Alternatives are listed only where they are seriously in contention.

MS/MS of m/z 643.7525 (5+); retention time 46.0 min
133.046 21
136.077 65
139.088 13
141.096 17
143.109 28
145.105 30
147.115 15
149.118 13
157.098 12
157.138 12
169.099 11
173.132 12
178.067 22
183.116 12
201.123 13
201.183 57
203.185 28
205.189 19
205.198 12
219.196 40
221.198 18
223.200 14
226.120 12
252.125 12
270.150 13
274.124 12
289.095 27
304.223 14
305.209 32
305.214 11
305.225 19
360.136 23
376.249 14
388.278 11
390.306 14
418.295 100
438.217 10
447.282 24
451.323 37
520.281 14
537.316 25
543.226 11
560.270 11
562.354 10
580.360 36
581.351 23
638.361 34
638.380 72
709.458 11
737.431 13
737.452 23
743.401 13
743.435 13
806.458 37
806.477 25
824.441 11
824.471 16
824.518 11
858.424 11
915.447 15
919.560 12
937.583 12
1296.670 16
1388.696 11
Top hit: (itraq8)-LYGVSLC(cam)QAILDETK(itraq8)GDYEK(itraq8)
Estimated confidence: secure
Could also be: none close
Mods: an iTRAQ 8-plex tag on the N-terminus, carbamidomethylation on C7, an iTRAQ 8-plex tag on K15 and an iTRAQ 8-plex tag on K20
Formula: C122[13C]21H232N33[15N]3O44S
Precursor mass error: -3.1 ppm
Cleavages seen: 10 of 19
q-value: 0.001
Protein: Annexin (ANXA1, A0ABI7YAP7)
Neutral mass: 3213.726 Da
Annotation: immonium Y (136.08), cleaved tag (305.21), a(1) (390.31), b(1) (418.30), y(1) (451.32), y(2)-H2O (562.35), y(2) (580.36), b(2) (581.35), b(3) (638.38), a(4) (709.46), b(4) (737.45), y(3) (743.44), b(5)-H2O (806.48), b(5) (824.47), b(6)-H2O (919.56), b(6) (937.58), b(9) (1296.67)

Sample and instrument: Derived from Felis catus. Conditions of this sample: time: 7 days post-infection. The sample was digested using trypsin. The mass spectrometer was TripleTOF 5600.